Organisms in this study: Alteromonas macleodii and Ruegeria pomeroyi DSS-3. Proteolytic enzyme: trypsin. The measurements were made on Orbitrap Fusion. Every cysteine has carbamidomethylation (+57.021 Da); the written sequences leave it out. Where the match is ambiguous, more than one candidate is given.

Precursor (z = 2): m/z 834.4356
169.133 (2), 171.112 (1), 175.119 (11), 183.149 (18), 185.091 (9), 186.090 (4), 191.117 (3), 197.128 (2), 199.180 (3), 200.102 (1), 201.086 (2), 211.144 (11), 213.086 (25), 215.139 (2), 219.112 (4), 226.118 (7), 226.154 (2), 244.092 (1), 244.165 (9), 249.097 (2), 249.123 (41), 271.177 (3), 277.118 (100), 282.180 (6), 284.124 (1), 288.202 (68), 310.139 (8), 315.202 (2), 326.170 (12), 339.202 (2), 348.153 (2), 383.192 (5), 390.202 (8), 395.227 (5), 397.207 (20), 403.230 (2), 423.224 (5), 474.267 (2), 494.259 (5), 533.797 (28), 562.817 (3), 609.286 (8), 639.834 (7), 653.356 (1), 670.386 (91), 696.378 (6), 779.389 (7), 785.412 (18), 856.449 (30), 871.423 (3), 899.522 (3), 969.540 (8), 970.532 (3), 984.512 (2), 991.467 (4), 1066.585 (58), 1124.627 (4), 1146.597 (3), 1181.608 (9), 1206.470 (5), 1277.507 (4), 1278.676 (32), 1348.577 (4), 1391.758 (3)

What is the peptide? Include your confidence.
FELPDPLADPVADIR
Posterior probability: 0.99

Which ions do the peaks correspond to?
277.118 b2, 670.386 y6, 288.202 y2, 1066.585 y10, 249.123 a2, 1278.676 y12, 856.449 y8, 533.797 y10++, 213.086 int(PD), 397.207 int(DPLA), 785.412 y7, 183.149 int(LP-CO), 326.170 int(LPD), 211.144 int(LP), 175.119 y1, 185.091 int(PD-CO), 1181.608 y11, 609.286 int(PDPLAD), 310.139 int(PDP), 390.202 b3, 969.540 y9, 639.834 y12++, 696.378 y13++, 282.180 int(PLA), 423.224 int(LPDP), 494.259 int(PDPLA), 383.192 int(ADPV), 1391.758 y13, 271.177 y2-NH3, 169.133 int(PV-CO), 403.230 y3, 197.128 int(PV), 474.267 y4, 284.124 int(ADP), 653.356 y6-NH3, 171.112 int(VA)